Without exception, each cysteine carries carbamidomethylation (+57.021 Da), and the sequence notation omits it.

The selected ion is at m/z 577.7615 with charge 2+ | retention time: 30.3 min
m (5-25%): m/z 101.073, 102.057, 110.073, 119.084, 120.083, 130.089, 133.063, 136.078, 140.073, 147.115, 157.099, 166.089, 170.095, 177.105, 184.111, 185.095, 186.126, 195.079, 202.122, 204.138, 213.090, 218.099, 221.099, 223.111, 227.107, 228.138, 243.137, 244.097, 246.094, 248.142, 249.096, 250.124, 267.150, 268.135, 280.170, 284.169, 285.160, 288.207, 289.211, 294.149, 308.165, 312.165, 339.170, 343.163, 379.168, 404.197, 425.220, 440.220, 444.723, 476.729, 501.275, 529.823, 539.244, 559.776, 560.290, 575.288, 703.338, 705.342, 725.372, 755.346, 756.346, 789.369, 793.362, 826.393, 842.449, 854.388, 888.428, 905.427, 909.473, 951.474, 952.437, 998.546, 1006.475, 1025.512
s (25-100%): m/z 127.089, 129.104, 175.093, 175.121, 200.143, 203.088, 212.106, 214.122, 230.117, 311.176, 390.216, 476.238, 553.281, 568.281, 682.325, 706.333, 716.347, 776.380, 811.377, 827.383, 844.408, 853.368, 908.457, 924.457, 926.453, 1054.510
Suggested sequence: AMVM(ox)MNEQGK 85%
Modifications: oxidation on M4; Calculated monoisotopic mass: 1153.4930 Da; Explained intensity: 17%; Bonds covered: 6 of 9; Order taken from the database: A1-M2, N6-Q8
Fragment matches: 147.115 = y1+; 204.138 = y2+; 575.288 = y5+; 706.333 = y6+; 853.368 = y7+; 952.437 = y8+; 203.088 = b2+; 129.104 = y1-H2O+; 130.089 = y1-NH3+; 186.126 = y2-H2O+; 789.369 = y7-CH4SO+; 175.093 = a2+; 101.073 = imm Q; 102.057 = imm E

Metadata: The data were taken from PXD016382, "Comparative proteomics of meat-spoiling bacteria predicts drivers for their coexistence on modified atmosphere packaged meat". Sample conditions: material: bacterial cells; medium: meat simulation medium; time: exponential growth phase. Proteolytic enzyme: trypsin. Precursors were fragmented using HCD; instrument: Q Exactive HF-X.